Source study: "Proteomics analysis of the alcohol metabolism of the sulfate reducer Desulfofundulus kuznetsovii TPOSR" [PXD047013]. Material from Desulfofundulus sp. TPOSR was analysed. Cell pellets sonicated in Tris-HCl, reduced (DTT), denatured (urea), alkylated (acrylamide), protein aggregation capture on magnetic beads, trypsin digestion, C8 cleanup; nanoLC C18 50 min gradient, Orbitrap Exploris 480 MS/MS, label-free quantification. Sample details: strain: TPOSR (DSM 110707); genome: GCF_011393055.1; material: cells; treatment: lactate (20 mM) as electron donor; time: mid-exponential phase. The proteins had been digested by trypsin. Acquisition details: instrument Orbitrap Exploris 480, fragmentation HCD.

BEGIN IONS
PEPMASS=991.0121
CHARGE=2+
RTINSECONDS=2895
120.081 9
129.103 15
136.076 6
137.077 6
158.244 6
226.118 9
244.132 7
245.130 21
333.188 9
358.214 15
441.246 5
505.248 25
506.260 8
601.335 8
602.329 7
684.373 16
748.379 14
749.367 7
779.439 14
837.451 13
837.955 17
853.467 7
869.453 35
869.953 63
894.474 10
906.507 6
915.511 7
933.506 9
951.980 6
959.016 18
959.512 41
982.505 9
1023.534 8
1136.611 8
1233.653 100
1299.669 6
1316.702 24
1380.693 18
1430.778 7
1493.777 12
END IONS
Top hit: DKPFLM[+15.9949]PIEDVFSITGR [very strong]
Calculated mass: 1980.0026 Da
Intensity explained: 85%
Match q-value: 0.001
Observed mass: 1980.010 Da
Cleavage: one end was not made by the enzyme
Fragment ions:
333.188 y3
779.439 y7
894.474 y8
1023.534 y9
1136.611 y10
1233.653 y11
1380.693 y12
1493.777 y13
869.453 y15^2
933.506 y16^2
244.132 b2
601.335 b5
748.379 b6
1316.702 y12-64
837.451 y15-64^2
226.118 b2-18
684.373 b6-64
959.016 prec-64^2
982.505 prec-17^2
245.130 int. PF
358.214 int. PFL
505.248 int. PFLM[+15.9949]
120.081 imm(F)
837.955 y15-64^2 isotope
869.953 y15^2 isotope
959.512 prec-64^2 isotope